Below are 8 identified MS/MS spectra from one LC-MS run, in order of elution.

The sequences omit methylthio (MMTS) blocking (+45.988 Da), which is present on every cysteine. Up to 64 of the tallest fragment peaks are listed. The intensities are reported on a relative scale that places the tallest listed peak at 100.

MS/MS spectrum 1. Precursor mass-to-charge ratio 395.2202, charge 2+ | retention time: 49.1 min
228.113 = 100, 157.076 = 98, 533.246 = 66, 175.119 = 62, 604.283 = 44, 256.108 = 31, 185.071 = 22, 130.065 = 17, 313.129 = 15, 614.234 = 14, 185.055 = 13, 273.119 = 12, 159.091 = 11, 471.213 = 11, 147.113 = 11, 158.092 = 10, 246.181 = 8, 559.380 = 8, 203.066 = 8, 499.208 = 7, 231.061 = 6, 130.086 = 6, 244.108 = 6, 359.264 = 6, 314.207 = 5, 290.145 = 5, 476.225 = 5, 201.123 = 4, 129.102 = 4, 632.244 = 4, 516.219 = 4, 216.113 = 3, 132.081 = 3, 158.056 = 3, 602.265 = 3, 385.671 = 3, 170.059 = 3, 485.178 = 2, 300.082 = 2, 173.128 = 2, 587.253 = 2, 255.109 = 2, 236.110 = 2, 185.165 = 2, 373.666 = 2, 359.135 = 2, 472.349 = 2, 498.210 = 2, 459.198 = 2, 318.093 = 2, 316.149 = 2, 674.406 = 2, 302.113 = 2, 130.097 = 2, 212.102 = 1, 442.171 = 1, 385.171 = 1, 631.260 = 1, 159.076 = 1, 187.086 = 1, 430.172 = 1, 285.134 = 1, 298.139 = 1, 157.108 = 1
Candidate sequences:
  DDSILVK (90%)
Elemental formula: C34H60N8O13; Theoretical neutral mass: 788.4280 Da; Bond coverage: 6 of 6; Stretches of unproven order: none
Fragment annotation:
- y1-H2O+, 129.10
- y1-NH3+, 130.09
- y1+, 147.11
- a2+, 203.07
- b2+, 231.06
- y2+, 246.18
- b3-H2O+, 300.08
- b3+, 318.09
- y3+, 359.26
- y4+, 472.35
- y5+, 559.38
- y6+, 674.41

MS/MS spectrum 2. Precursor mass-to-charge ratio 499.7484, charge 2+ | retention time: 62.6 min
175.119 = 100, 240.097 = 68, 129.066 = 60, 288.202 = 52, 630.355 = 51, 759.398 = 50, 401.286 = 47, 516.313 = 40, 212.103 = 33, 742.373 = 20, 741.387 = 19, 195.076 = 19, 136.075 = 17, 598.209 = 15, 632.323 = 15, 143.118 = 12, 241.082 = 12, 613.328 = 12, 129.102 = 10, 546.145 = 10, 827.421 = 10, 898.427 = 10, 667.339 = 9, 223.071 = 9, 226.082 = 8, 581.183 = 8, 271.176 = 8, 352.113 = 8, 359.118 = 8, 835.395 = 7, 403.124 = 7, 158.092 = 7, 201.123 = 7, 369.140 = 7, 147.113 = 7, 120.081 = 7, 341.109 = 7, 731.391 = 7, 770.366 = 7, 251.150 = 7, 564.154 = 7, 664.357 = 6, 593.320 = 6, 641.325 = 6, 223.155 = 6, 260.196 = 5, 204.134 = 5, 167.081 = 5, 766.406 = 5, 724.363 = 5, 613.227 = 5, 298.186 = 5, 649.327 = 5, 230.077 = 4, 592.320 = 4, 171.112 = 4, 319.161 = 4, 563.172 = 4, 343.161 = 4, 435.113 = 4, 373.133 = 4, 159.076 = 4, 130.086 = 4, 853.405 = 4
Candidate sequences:
  [Gln->pyro-Glu]-QQENDLIR (99%)
Elemental formula: C41H67N13O16; Theoretical neutral mass: 997.4829 Da; Bond coverage: 6 of 7; Stretches of unproven order: Q1-Q2
Fragment annotation:
- y1-NH3+, 158.09
- y1+, 175.12
- a2+, 212.10
- b2-NH3+, 223.07
- int ND, 230.08
- b2+, 240.10
- y2-NH3+, 271.18
- y2+, 288.20
- int END-H2O, 341.11
- int NDL, 343.16
- b3-NH3+, 352.11
- int END, 359.12
- b3+, 369.14
- y3+, 401.29
- y4+, 516.31
- b5-NH3+, 581.18
- b5+, 598.21
- y5-NH3+, 613.33
- y5+, 630.36
- y6-H2O+, 741.39
- y6-NH3+, 742.37
- y6+, 759.40

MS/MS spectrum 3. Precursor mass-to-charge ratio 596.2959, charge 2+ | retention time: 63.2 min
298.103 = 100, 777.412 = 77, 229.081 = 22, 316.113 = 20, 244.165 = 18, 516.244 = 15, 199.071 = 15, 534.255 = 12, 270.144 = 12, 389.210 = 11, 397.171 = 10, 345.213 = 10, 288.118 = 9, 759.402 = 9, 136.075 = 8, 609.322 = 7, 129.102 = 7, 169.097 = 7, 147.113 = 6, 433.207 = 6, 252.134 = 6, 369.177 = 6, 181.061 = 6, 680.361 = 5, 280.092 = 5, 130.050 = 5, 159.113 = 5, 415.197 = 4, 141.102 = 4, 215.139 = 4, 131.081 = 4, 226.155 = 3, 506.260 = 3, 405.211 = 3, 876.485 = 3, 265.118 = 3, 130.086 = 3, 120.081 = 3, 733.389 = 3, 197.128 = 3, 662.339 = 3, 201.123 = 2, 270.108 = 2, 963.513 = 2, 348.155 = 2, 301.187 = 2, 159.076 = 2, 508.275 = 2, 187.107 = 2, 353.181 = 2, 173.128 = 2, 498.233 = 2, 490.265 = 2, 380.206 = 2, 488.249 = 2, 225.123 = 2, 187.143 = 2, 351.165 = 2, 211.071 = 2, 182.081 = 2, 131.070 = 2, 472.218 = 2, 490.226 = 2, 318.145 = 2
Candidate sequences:
  [Acetyl]-GESVPATYTPK (99%)
Elemental formula: C53H82N12O19; Theoretical neutral mass: 1190.5819 Da; Bond coverage: 9 of 10; Stretches of unproven order: G1-E2
Fragment annotation:
- y1-H2O+, 129.10
- y1-NH3+, 130.09
- imm Y, 136.08
- int PA-CO, 141.10
- y1+, 147.11
- int SV-CO, 159.11
- int PA, 169.10
- int SV, 187.11
- int VP, 197.13
- b2-H2O+, 211.07
- y2-H2O+, 226.16
- b2+, 229.08
- y2+, 244.17
- int PAT-H2O, 252.13
- int TY, 265.12
- int PAT, 270.14
- a3+, 288.12
- b3-H2O+, 298.10
- b3+, 316.11
- y3+, 345.21
- y7-H2O++, 380.21
- y7++, 389.21
- b4-H2O+, 397.17
- int PATY, 433.21
- y4-H2O+, 490.27
- y4+, 508.28
- int PATYT, 534.26
- y5+, 609.32
- y6+, 680.36
- y7-H2O+, 759.40
- y7+, 777.41
- y8+, 876.49
- y9+, 963.51

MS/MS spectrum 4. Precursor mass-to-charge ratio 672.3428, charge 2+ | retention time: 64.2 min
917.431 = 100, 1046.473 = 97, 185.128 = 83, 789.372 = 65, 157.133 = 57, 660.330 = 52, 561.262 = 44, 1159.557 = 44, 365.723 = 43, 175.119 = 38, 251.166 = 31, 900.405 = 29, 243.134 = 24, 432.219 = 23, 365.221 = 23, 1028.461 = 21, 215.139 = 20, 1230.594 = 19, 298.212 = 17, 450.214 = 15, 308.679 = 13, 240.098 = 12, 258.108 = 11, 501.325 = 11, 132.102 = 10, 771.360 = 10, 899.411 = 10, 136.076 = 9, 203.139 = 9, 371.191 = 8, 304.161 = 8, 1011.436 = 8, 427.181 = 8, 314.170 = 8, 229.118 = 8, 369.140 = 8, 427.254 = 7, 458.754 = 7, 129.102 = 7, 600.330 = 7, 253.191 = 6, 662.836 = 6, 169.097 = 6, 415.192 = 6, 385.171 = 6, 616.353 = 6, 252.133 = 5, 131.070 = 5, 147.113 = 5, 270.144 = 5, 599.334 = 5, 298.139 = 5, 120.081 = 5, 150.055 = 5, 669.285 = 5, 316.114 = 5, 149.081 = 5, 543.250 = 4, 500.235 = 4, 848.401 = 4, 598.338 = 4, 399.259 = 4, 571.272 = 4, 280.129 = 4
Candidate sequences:
  LALEQEVEQER (99%)
Elemental formula: C56H94N16O22; Theoretical neutral mass: 1342.6729 Da; Bond coverage: 10 of 10; Stretches of unproven order: none
Fragment annotation:
- a2+, 157.13
- y1+, 175.12
- b2+, 185.13
- int LE-CO, 215.14
- int EV, 229.12
- int EQ-H2O, 240.10
- int LE, 243.13
- int EQ, 258.11
- b3+, 298.21
- y2+, 304.16
- int ALE, 314.17
- int LEQ, 371.19
- a4+, 399.26
- y3-NH3+, 415.19
- b4+, 427.25
- y3+, 432.22
- y7-H2O++, 450.21
- int LEQE, 500.24
- y4-H2O+, 543.25
- y4+, 561.26
- y9-H2O++, 571.27
- y5+, 660.33
- y6-H2O+, 771.36
- y6+, 789.37
- y7-NH3+, 900.41
- y7+, 917.43
- y8-H2O+, 1028.46
- y8+, 1046.47
- y9+, 1159.56
- y10+, 1230.59

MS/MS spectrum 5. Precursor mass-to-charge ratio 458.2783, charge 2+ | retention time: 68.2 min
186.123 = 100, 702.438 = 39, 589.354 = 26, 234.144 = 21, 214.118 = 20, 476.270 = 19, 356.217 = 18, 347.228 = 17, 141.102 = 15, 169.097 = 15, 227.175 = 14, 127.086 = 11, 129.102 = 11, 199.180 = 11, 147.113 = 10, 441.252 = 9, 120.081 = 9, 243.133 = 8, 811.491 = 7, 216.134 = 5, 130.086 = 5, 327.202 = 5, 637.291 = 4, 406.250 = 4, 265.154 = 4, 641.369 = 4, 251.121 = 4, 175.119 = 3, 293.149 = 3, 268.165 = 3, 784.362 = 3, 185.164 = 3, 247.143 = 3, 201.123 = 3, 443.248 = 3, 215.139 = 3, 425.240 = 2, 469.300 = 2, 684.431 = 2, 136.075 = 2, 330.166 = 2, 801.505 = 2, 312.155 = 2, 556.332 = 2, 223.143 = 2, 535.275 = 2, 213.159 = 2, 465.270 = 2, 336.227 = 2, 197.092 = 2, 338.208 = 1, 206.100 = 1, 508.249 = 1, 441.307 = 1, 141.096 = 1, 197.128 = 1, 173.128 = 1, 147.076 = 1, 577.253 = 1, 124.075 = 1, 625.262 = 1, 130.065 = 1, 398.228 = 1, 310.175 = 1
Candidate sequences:
  NVLIELSK (99%)
Elemental formula: C41H74N10O13; Theoretical neutral mass: 914.5437 Da; Bond coverage: 7 of 7; Stretches of unproven order: none
Fragment annotation:
- y1-H2O+, 129.10
- y1-NH3+, 130.09
- y1+, 147.11
- int LS-CO, 173.13
- int VL-CO, 185.16
- a2+, 186.12
- b2-NH3+, 197.09
- int LI-CO, 199.18
- int LS, 201.12
- int VL, 213.16
- b2+, 214.12
- int IE-CO, 215.14
- y2-H2O+, 216.13
- int LI, 227.18
- y2+, 234.14
- int IE, 243.13
- b3-NH3+, 310.18
- int ELS-H2O, 312.16
- b3+, 327.20
- int ELS, 330.17
- int LIE-H2O, 338.21
- y3+, 347.23
- int LIE, 356.22
- int IELS, 443.25
- int LIEL, 469.30
- y4+, 476.27
- y5+, 589.35
- y6-H2O+, 684.43
- y6+, 702.44
- y7+, 801.51

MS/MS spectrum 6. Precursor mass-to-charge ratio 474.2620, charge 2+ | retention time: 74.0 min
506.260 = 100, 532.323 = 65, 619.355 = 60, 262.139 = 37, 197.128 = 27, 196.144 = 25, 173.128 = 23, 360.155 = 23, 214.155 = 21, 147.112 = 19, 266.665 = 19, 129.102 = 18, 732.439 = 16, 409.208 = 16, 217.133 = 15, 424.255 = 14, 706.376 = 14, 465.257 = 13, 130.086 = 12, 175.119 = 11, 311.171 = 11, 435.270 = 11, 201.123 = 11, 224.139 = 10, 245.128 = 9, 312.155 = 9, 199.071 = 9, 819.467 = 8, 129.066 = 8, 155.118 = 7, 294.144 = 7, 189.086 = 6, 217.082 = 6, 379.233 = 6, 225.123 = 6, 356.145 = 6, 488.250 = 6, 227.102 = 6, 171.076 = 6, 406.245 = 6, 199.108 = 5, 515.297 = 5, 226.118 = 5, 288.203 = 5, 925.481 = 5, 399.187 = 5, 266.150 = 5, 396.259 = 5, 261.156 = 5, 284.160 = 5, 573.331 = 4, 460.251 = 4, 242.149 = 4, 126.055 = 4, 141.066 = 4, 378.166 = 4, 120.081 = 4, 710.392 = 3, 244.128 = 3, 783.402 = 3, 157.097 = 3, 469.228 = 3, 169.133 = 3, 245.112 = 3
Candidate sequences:
  QLSIPFDK (99%)
Elemental formula: C44H70N10O13; Theoretical neutral mass: 946.5124 Da; Bond coverage: 6 of 7; Stretches of unproven order: S3-I4
Fragment annotation:
- imm F, 120.08
- y1-H2O+, 129.10
- y1-NH3+, 130.09
- y1+, 147.11
- int LS-CO, 173.13
- int LS, 201.12
- a2+, 214.16
- int PF-CO, 217.13
- b2-H2O+, 224.14
- b2-NH3+, 225.12
- b2+, 242.15
- y2-H2O+, 244.13
- y2-NH3+, 245.11
- int PF, 245.13
- y2+, 262.14
- b3-H2O+, 311.17
- b3-NH3+, 312.16
- int PFD, 360.16
- y3+, 409.21
- b4-H2O+, 424.26
- precursor-H2O++, 465.26
- y4-H2O+, 488.25
- y4+, 506.26
- y6+, 706.38
- b7-H2O+, 783.40
- y7+, 819.47
Probably mixed in: GAPEEILHLAQNK, 3+, precursor 473.92. Ions: b2+ 129.07, b3+ 226.12, y2+ 261.16, y4+ 460.25, y5+ 573.33, y6+ 710.39

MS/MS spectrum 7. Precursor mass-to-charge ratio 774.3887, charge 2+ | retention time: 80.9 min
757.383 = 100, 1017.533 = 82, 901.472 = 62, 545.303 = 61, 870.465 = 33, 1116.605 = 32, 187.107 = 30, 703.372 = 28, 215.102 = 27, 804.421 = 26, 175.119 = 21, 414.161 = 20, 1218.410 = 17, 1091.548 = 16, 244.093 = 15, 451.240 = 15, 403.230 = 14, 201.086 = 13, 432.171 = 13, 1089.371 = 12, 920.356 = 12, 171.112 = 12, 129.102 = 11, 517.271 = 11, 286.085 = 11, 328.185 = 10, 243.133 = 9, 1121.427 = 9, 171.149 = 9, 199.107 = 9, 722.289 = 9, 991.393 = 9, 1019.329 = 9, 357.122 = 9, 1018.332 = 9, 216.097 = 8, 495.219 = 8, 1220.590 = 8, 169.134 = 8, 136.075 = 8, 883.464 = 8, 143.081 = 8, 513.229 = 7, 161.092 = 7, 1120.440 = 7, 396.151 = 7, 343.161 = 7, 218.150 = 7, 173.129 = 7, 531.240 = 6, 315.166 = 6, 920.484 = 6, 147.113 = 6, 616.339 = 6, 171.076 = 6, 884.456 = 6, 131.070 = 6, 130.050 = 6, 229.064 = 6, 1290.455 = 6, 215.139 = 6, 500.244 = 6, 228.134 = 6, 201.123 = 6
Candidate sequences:
  STDGAVFLPDSPVSR (90%)
Elemental formula: C67H106N18O24; Theoretical neutral mass: 1546.7627 Da; Bond coverage: 6 of 14; Stretches of unproven order: S1-A5, P9-D10, S11-S14
Fragment annotation:
- a2+, 161.09
- b2-H2O+, 171.08
- y1+, 175.12
- int GAV, 228.13
- int DGA, 244.09
- int DGAV, 343.16
- b5-H2O+, 414.16
- b5+, 432.17
- b6-H2O+, 513.23
- b6+, 531.24
- y5+, 545.30
- y7+, 757.38
- y8+, 870.47
- y9+, 1017.53
- y10+, 1116.61

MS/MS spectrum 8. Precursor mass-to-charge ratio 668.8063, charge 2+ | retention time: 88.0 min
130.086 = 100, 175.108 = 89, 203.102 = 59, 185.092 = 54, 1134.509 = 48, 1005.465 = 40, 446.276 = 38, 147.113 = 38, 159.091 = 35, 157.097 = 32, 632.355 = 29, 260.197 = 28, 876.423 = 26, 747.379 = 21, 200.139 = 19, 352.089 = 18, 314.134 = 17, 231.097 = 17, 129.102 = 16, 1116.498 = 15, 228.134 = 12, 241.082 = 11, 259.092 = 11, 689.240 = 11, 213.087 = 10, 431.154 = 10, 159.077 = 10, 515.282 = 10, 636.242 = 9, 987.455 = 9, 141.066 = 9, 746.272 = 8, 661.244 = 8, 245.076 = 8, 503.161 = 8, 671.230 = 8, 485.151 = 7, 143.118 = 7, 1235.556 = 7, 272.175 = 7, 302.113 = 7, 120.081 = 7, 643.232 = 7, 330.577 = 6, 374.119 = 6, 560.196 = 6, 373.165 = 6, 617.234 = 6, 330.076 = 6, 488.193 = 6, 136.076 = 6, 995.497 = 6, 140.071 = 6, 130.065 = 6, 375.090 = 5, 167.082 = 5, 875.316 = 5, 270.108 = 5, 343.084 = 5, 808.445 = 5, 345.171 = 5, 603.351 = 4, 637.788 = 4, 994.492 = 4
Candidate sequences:
  TTEEEDWWLK (99%)
Elemental formula: C61H85N13O21; Theoretical neutral mass: 1335.5983 Da; Bond coverage: 9 of 9; Stretches of unproven order: none
Fragment annotation:
- y1-H2O+, 129.10
- y1-NH3+, 130.09
- y1+, 147.11
- imm W, 159.09
- a2+, 175.11
- b2-H2O+, 185.09
- b2+, 203.10
- int TE-H2O, 213.09
- int TE, 231.10
- int EE-H2O, 241.08
- int ED, 245.08
- int EE, 259.09
- y2+, 260.20
- int DW, 302.11
- b3-H2O+, 314.13
- int WW-CO, 345.17
- int WW, 373.17
- int EED, 374.12
- int EDW, 431.15
- y3+, 446.28
- int DWW, 488.19
- int EEED, 503.16
- int EEDW, 560.20
- int EDWW, 617.23
- y4+, 632.36
- y5+, 747.38
- y6+, 876.42
- y7-H2O+, 987.46
- y7+, 1005.47
- y8-H2O+, 1116.50
- y8+, 1134.51
- y9+, 1235.56

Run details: In terms of species, the sample is from Marchantia polymorpha. enzyme=trypsin. Acquisition details: instrument Orbitrap Exploris 480, fragmentation HCD.